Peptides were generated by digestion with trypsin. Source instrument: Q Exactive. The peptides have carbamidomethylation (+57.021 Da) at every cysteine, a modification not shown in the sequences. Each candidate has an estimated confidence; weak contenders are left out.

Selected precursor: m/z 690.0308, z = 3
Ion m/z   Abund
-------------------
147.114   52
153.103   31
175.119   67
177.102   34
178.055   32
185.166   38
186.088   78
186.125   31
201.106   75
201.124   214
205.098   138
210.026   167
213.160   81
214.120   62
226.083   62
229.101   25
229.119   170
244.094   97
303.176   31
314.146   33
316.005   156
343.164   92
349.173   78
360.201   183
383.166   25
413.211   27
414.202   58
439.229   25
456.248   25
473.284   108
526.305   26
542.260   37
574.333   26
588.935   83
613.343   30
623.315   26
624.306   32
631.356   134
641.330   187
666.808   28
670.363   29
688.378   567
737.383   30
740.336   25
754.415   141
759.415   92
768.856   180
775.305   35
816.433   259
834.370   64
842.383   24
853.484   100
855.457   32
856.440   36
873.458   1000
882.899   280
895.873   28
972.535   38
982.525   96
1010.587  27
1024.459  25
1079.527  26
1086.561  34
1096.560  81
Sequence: DLGQQVIVENVGGAGGTLGAGR (0.99)
Modified residues: none
Elemental formula: C86H146N28O31
Backbone bonds with an ion: 18 of 21
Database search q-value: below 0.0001
Order taken from the database: D1-L2, G3-Q4, A20-G21
Ion assignments: {"873.458": "y11", "688.378": "y8", "816.433": "y10", "201.124": "a2", "641.330": "b6", "360.201": "y4", "229.119": "b2", "754.415": "b7", "631.356": "y7", "473.284": "y5", "853.484": "b8", "244.094": "int. EN", "982.525": "b9", "759.415": "y9", "343.164": "int. VEN", "213.160": "int. VI", "1096.560": "b10", "186.088": "int. GQ", "175.119": "y1", "214.120": "int. NV", "226.083": "int. EN-H2O", "414.202": "b4", "972.535": "y12", "185.166": "int. VI-CO", "542.260": "b5", "856.440": "y11-NH3", "1086.561": "y13", "314.146": "int. GQQ", "624.306": "b6-NH3", "855.457": "y11-H2O", "186.125": "int. NV-CO", "303.176": "y3", "737.383": "b7-NH3", "613.343": "y7-H2O", "670.363": "y8-H2O", "623.315": "b6-H2O", "574.333": "y6", "456.248": "int. IVEN"}